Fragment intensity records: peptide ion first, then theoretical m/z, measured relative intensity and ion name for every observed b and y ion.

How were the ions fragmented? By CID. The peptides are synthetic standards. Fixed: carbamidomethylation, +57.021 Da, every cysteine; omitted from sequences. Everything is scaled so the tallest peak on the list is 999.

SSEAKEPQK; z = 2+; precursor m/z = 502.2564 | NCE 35
147.113 77 y1+
175.071 156 b2+
251.137 2 y4++
252.127 10 b5++
275.171 31 y2+
304.114 121 b3+
350.703 127 y6++
365.174 30 b7++
372.224 999 y3+
375.151 259 b4+
415.224 301 y7++
429.204 38 b8++
458.740 547 y8++
503.246 1 b5+
629.362 553 y5+
632.289 833 b6+
700.399 926 y6+
729.341 61 b7+
829.441 313 y7+
857.400 403 b8+
916.473 15 y8+

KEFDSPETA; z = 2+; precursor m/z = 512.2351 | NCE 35
191.103 207 y2+
258.145 25 b2+
304.140 1 b5++
320.145 7 y3+
352.666 12 b6++
405.213 84 b3+
417.187 401 b7++
417.198 401 y4+
467.711 999 b8++
520.240 100 b4+
607.272 352 b5+
619.257 48 y6+
704.325 18 b6+
766.325 58 y7+
833.368 528 b7+
895.368 8 y8+
934.415 73 b8+

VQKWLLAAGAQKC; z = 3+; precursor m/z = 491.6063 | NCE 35
179.048 75 y1+
218.105 4 y3++
228.134 69 b2+
253.623 29 y4++
282.134 56 y5++
307.143 50 y2+
317.652 255 y6++
328.200 29 b5++
353.171 174 y7++
356.229 35 b3+
384.742 159 b6++
409.713 60 y8++
420.261 267 b7++
435.202 174 y3+
455.779 604 b8++
466.255 9 y9++
484.290 60 b9++
506.239 247 y4+
519.808 78 b10++
542.309 21 b4+
559.295 21 y10++
563.261 999 y5+
583.838 29 b11++
623.342 232 y11++
634.298 345 y6+
647.885 476 b12++
655.393 74 b5+
687.372 67 y12++
705.335 170 y7+
768.477 150 b6+
818.419 15 y8+
839.514 157 b7+
910.551 57 b8+
931.503 2 y9+
967.572 8 b9+
1038.609 4 b10+
1117.582 1 y10+
1166.668 8 b11+

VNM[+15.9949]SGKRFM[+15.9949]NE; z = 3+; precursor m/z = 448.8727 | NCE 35
148.060 50 y1+
214.119 102 b2+
262.103 19 y2+
317.155 1 b6++
356.658 8 y5++
361.154 27 b3+
395.205 25 b7++
409.139 15 y3+
420.705 10 y6++
468.740 6 b8++
492.732 201 y8++
505.208 3 b5+
542.257 52 b9++
556.207 15 y4+
566.250 754 y9++
599.279 429 b10++
623.271 999 y10++
633.302 1 b6+
712.308 6 y5+
840.403 1 y6+
897.425 1 y7+
984.457 3 y8+

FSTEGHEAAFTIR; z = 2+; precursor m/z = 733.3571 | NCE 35
235.108 14 b2+
288.203 62 y2+
330.143 6 b6++
336.155 4 b3+
389.251 175 y3+
404.222 3 y7++
430.183 32 b8++
465.198 22 b4+
472.751 262 y8++
501.262 251 y9++
522.219 16 b5+
536.319 354 y4+
539.235 5 b10++
565.783 205 y10++
589.759 76 b11++
607.356 957 y5+
616.307 909 y11++
646.301 12 b12++
659.278 650 b6+
659.823 650 y12++
678.393 888 y6+
788.321 343 b7+
807.436 999 y7+
859.358 203 b8+
930.395 212 b9+
944.495 504 y8+
1001.516 840 y9+
1077.464 174 b10+
1130.559 199 y10+
1178.511 38 b11+
1231.607 73 y11+
1291.595 77 b12+
1318.639 21 y12+